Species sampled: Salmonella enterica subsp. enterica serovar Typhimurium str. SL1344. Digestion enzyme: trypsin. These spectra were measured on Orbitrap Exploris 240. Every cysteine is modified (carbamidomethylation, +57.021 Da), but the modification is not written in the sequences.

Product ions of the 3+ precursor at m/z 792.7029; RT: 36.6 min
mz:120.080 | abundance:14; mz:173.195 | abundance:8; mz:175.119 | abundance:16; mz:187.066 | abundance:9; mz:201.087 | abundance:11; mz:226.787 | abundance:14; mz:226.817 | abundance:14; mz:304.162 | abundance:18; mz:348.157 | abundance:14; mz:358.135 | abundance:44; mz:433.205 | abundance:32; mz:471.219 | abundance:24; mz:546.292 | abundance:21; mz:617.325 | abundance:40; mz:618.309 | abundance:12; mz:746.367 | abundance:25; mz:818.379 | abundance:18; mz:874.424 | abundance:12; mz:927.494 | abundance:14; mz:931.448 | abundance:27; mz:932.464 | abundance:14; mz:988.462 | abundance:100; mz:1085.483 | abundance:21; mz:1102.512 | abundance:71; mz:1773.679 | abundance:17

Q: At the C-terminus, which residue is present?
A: Arginine, R.

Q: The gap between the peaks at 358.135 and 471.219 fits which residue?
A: The separation is 113.084, consistent with leucine or isoleucine (L/I) at residue mass 113.084.

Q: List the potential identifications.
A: NDQLFAEIDDLNGGQEAIEER
Confidence: very high
Alternative assignments: nothing close

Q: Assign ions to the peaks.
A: {"y1+": 175.119, "y2+": 304.162, "y3+": 433.205, "y4+": 546.292, "y5+": 617.325, "y6+": 746.367, "y7+": 874.424, "y9+": 988.462, "y10+": 1102.512, "b3+": 358.135, "b4+": 471.219, "b7+": 818.379, "b8+": 931.448, "y10-NH3+": 1085.483, "internal AE": 201.087, "internal FAE": 348.157, "immonium F": 120.080}

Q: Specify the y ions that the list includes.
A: y1, y2, y3, y4, y5, y6, y7, y9 and y10.